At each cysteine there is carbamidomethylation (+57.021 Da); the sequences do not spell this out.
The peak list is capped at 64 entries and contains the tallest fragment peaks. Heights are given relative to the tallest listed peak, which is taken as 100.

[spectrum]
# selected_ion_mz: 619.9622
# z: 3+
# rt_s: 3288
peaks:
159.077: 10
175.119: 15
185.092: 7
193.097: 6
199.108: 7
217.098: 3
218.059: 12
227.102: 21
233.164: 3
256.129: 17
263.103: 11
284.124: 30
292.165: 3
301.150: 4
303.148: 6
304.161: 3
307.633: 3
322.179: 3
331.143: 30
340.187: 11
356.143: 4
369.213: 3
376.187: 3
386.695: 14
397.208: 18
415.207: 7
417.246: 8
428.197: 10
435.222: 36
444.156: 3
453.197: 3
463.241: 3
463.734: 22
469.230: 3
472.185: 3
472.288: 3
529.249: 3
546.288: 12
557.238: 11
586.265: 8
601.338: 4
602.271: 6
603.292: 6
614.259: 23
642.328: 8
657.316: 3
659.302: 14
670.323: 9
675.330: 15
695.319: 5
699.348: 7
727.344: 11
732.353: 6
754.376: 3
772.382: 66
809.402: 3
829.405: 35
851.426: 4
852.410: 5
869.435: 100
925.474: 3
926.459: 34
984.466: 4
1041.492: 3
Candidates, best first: not identified

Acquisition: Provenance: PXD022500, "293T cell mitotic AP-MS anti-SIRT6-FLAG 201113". Source organism: Homo sapiens. The sample: strain: HEK293T; material: cells; treatment: paclitaxel (mitotic arrest); time: mitosis; medium: DMEM with 10% fetal bovine serum; extract: anti-FLAG immunoprecipitation, in-gel digest. The proteins were cleaved with trypsin. For these measurements the instrument was Q Exactive HF and fragmentation was done by HCD.